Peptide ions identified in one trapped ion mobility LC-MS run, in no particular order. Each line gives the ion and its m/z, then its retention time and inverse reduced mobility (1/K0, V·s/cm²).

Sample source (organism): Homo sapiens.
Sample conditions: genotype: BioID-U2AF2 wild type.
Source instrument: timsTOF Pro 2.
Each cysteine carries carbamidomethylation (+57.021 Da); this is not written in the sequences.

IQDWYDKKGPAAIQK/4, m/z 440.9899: 42.4 min, 1/K0 0.790
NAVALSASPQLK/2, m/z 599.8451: 50.3 min, 1/K0 0.992
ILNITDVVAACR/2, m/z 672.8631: 74.7 min, 1/K0 0.976
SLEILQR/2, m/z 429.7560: 56.7 min, 1/K0 0.818
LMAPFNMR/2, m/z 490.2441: 62.7 min, 1/K0 0.874
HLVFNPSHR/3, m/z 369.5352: 29.2 min, 1/K0 0.735
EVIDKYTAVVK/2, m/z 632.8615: 48.6 min, 1/K0 0.963
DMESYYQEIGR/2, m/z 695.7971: 61.9 min, 1/K0 0.985
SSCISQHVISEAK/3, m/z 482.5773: 34.6 min, 1/K0 0.851
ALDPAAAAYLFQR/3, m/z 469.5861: 80.0 min, 1/K0 0.829
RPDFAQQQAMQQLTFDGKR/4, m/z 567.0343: 56.5 min, 1/K0 0.879
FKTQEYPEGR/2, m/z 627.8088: 29.1 min, 1/K0 0.933
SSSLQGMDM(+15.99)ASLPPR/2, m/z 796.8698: 55.5 min, 1/K0 1.044
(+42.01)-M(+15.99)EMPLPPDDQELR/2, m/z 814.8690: 73.4 min, 1/K0 1.078
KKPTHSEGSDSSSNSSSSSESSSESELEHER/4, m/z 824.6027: 14.1 min, 1/K0 0.998
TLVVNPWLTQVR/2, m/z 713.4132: 79.2 min, 1/K0 1.019
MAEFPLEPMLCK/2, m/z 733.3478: 82.8 min, 1/K0 1.027
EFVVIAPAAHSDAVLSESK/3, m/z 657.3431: 66.9 min, 1/K0 0.890
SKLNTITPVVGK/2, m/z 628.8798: 42.0 min, 1/K0 0.972
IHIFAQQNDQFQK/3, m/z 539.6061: 49.5 min, 1/K0 0.814
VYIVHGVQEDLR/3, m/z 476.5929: 52.1 min, 1/K0 0.831
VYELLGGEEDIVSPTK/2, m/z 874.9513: 74.9 min, 1/K0 1.118
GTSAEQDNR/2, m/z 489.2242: 8.3 min, 1/K0 0.812
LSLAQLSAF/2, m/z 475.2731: 92.0 min, 1/K0 0.824
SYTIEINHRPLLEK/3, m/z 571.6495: 54.3 min, 1/K0 0.901
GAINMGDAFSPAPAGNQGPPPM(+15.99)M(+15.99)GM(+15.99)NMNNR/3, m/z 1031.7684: 63.1 min, 1/K0 1.035
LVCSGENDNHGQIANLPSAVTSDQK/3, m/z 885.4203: 55.8 min, 1/K0 1.005
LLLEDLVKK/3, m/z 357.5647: 66.1 min, 1/K0 0.729